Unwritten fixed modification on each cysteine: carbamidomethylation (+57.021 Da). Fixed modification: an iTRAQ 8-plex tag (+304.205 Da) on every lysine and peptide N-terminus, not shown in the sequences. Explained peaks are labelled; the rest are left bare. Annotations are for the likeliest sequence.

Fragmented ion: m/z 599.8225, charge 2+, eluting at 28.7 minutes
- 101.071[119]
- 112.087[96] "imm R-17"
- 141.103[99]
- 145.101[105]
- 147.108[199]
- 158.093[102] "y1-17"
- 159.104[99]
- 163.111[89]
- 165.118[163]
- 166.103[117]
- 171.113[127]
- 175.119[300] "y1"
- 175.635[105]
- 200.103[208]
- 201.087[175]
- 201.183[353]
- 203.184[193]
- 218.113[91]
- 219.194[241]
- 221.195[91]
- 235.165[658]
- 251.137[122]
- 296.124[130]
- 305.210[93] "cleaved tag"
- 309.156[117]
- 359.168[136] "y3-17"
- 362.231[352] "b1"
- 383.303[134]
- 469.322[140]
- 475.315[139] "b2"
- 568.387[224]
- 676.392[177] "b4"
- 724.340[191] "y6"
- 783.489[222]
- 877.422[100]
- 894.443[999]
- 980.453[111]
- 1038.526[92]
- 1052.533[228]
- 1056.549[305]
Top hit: GLSNFNSR
Confidence: 98%
PTMs: only the fixed ones
Chemical formula: C44[13C]7H83N16[15N]O16
Theoretical neutral mass: 1197.6409 Da
Measured neutral mass: 1197.630 Da
Specificity: one end was not made by the enzyme

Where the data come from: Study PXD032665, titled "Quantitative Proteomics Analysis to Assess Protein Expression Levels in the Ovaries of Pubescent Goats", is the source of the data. Sample: Capra hircus. Sample conditions: strain: Anhui white goat; material: ovary; itraq mix: prepubertal and pubertal ovaries. The proteins underwent trypsin digestion. Recorded on Q Exactive HF.